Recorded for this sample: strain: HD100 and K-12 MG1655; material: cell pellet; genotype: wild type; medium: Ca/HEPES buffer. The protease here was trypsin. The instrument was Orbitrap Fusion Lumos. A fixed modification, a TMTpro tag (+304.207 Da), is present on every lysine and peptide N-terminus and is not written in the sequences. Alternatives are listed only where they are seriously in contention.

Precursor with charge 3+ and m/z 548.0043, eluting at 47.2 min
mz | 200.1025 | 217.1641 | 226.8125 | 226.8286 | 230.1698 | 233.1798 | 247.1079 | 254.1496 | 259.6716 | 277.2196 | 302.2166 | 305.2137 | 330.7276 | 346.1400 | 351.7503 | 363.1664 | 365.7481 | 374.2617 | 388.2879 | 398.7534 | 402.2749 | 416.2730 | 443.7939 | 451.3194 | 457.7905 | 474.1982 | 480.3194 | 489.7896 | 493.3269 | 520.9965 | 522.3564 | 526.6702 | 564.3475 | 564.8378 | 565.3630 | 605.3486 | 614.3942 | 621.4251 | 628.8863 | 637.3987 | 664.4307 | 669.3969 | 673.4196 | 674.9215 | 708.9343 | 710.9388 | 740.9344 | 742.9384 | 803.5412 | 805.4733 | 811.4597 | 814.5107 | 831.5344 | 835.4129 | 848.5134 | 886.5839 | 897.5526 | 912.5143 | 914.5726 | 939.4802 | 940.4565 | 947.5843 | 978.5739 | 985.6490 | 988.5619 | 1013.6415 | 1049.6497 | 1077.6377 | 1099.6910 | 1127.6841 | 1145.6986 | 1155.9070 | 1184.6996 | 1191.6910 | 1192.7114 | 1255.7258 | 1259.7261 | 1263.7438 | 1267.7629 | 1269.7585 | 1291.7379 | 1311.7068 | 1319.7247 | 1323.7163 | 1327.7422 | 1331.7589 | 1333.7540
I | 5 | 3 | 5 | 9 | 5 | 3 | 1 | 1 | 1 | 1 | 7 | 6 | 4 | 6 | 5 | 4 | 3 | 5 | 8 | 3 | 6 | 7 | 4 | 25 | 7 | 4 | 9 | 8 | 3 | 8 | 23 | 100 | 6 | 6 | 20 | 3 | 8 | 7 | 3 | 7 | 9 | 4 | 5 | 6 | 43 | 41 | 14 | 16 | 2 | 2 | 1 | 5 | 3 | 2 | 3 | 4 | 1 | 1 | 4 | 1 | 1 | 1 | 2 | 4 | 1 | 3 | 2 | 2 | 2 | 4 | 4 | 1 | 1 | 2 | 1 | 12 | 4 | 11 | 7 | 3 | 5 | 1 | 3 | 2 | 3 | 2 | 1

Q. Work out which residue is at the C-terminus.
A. K = lysine.

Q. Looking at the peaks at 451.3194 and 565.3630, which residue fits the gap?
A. The peaks are 114.0436 apart, matching asparagine (N) with residue mass 114.0429.

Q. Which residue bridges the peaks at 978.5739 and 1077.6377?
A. That is a gap of 99.0638, so it matches valine (V) (residue mass 99.0684).

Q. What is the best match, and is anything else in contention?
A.
  RGLVTM[Oxidation]VNK (0.99)

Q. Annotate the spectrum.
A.
y1+: 451.3194
y2+: 565.3630
y3+: 664.4307
y4+: 811.4597
y5+: 912.5143
b2++: 259.6716
b4++: 365.7481
b5+: 831.5344
b5++: 416.2730
b6+: 978.5739
b6++: 489.7896
b7+: 1077.6377
b8+: 1191.6910
y5-CH4SO+: 848.5134
y6-CH4SO+: 947.5843
b3-NH3+: 614.3942
b5-NH3+: 814.5107
b6-CH4SO+: 914.5726
b7-CH4SO+: 1013.6415
b8-CH4SO+: 1127.6841
a5+: 803.5412
a7+: 1049.6497
prec-CH4SO+++: 526.6702
whole tag: 305.2137

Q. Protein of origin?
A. Small ribosomal subunit protein uS15 (rpsO, Q6MMS3), residues 54 to 62.

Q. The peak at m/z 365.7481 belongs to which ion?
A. What appears at m/z 365.7481 is b4++, namely the first 4 residues (RGLV), charge 2+.